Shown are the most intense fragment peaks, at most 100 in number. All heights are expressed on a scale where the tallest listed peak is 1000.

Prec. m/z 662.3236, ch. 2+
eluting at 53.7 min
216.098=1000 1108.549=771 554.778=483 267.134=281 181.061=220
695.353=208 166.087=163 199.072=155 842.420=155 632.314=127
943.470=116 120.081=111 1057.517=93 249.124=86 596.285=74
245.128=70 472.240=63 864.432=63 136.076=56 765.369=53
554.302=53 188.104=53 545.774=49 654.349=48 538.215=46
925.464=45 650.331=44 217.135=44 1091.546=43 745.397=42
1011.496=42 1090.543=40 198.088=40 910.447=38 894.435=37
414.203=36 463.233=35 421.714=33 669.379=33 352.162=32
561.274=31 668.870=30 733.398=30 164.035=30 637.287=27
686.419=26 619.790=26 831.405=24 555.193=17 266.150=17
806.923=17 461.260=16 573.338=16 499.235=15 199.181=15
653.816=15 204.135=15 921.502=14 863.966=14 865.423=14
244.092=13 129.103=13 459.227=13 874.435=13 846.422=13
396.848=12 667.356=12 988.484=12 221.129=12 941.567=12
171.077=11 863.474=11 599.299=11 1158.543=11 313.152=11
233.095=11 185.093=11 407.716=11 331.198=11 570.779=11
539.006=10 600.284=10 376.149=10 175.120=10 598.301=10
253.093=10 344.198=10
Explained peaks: 166.087 y1 +F; 267.134 y2 +T; 414.203 y3 +F; 650.331 y5 +HV; 864.432 y7 +VD; 1011.496 y8 +F; 1108.549 y9 +P; 554.778 y9++; 216.098 b2 +SQ; 313.152 b3 +P; 910.447 b8; 1057.517 b9 +F; 249.124 y2-H2O; 846.422 y7-H2O; 1090.543 y9-H2O; 545.774 y9-H2O++; 198.088 b2-H2O; 199.072 b2-NH3; 570.779 b10-H2O++; 188.104 a2; 653.816 prec-NH3++; 217.135 int(PF-CO); 245.128 int(PF); 253.093 int(DH); 344.198 int(PFV); 352.162 int(VDH); 459.227 int(PFVD); 499.235 int(FVDH); 596.285 int(PFVDH); 695.353 int(PFVDHV); 120.081 imm(F); 1091.546 y9-H2O M+1
Proposed peptide: SQPFVDHVFTF
P(correct): 99%
Mods: none | Elemental formula: C64H86N14O17 | Precursor error: +2.3 ppm | Share of listed intensity explained: 70% | From protein: Ribosome biogenesis protein BRX1 homolog (BRIX1, Q8TDN6) | Protein positions: 198-208 | Precursor neutral mass: 1322.633 Da | Residues whose order the peaks leave open: S1-Q2, V5-D6, H7-V8

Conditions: In terms of species, the sample is from Homo sapiens. Dissociation method: HCD.